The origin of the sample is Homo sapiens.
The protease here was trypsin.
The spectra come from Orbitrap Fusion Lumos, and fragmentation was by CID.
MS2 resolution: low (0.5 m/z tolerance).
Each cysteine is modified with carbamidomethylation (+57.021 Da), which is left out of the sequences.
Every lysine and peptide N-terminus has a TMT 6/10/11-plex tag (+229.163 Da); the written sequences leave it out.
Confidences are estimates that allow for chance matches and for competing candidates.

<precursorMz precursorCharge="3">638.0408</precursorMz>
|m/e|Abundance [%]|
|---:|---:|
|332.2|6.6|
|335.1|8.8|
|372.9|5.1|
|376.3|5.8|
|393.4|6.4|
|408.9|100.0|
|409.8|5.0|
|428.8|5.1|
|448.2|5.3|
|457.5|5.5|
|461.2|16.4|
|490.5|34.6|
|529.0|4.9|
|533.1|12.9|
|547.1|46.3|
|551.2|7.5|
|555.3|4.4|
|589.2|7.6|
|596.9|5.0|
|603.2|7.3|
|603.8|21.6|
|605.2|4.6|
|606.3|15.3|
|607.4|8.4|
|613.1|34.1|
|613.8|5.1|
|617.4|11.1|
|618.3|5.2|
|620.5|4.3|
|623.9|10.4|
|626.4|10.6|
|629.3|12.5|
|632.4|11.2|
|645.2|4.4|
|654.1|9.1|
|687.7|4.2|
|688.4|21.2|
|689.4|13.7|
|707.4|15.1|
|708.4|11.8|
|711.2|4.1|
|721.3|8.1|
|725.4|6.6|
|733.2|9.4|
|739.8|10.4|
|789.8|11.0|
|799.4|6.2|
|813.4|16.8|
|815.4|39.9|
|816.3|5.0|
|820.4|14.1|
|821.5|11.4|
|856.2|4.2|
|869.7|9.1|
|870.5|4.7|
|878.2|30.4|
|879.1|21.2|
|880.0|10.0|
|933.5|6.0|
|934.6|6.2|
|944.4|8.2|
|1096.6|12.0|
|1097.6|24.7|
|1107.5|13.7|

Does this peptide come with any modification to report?
No, none.

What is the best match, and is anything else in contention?
KNDYIITGGGFLR
Match confidence: very strong, 99%

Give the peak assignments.
408.9: b3++; 547.1: b5++; 490.5: b4++; 603.8: b6++; 813.4: b11++; 606.3: y6 or y11++; 707.4: y7; 820.4: y8; 1096.6: y10; 632.4: precursor-H2O+++; 739.8: b10++; 654.1: b7++; 869.7: b12++; 799.4: b3-NH3; 933.5: y9; 711.2: b9++

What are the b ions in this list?
b3, b4, b5, b6, b7, b9, b10, b11 and b12.

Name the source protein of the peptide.
Protein mono-ADP-ribosyltransferase PARP14 (PARP14, Q460N5), residues 1282 to 1294.

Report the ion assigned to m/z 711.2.
m/z 711.2 is due to b9++, that is, the first 9 residues (KNDYIITGG), charge 2+.

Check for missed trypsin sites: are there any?
Missed sites: 1, after K1.